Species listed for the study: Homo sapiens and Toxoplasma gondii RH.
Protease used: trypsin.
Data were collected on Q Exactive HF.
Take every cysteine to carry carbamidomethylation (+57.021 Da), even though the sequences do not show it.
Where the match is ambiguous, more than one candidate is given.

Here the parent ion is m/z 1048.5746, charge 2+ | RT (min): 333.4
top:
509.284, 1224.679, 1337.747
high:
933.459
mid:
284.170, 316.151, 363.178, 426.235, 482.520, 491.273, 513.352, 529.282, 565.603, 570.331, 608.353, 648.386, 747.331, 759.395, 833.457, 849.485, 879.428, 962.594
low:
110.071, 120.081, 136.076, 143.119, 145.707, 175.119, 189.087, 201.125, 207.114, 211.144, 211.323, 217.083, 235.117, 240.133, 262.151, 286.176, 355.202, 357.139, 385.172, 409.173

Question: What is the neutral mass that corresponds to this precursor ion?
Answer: Using (m/z − 1.00728) × 2, the mass is 2095.135 Da.

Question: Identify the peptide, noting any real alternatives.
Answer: SEVSATLAIFDIAGLVPGAHK (99%)

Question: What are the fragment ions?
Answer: 284.170 -> y2+ | 355.202 -> y3+ | 509.284 -> y5+ | 608.353 -> y6+ | 849.485 -> y9+ | 962.594 -> y10+ | 1224.679 -> y12+ | 1337.747 -> y13+ | 217.083 -> b2+ | 316.151 -> b3+ | 759.395 -> b8+ | 385.172 -> b4-H2O+ | 189.087 -> a2+ | 286.176 -> internal ATL | 363.178 -> internal PGAH | 110.071 -> imm(H) | 120.081 -> imm(F)

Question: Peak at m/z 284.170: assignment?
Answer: At m/z 284.170 the ion is y2+, which denotes the last 2 residues (HK), charge 1+.

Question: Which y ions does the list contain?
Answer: y2, y3, y5, y6, y9, y10, y12 and y13.

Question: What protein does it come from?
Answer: Obg-like ATPase 1 (BN1205_031520, B9PZI4, Toxoplasma gondii), residues 81 to 101.

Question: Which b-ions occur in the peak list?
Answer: b2, b3 and b8.